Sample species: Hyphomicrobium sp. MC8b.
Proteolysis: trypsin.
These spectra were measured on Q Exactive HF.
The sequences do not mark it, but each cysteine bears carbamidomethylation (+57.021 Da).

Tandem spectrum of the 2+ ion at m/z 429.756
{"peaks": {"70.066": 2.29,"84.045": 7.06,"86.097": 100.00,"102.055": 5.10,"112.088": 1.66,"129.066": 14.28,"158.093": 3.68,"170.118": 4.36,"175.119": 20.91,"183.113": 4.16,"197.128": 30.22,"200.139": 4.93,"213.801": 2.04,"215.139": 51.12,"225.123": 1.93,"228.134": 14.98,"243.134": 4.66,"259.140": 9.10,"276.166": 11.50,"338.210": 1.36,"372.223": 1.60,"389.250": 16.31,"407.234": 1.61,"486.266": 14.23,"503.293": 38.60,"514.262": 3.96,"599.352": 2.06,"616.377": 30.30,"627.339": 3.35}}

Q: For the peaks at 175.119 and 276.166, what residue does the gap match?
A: The gap amounts to 101.047; the matching residue is threonine (T) at residue mass 101.048.

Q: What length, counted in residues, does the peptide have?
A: It contains 7 residues.

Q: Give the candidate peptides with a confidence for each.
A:
1) EILNLTR (99%)

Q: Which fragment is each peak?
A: E-H2O immonium at 84.045 | L/I immonium at 86.097 | a1 at 102.055 | R-NH3 immonium at 112.088 | y1-NH3 at 158.093 | y1 at 175.119 | int LN-CO at 200.139 | a2 at 215.139 | b2-H2O at 225.123 | int LN at 228.134 | b2 at 243.134 | y2-NH3 at 259.140 | y2 at 276.166 | b3-H2O at 338.210 | y3-NH3 at 372.223 | y3 at 389.250 | y4-NH3 at 486.266 | y4 at 503.293 | y5-NH3 at 599.352 | y5 at 616.377

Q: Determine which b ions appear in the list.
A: b2.

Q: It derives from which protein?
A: Small ribosomal subunit protein uS2 (rpsB, A0A1I7NFZ0, Hyphomicrobium facile), residues 133 to 139; number of other genes with the same peptide: 1.

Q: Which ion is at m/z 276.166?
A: You are looking at y2 at m/z 276.166, which corresponds to the last 2 residues (TR), charge 1+.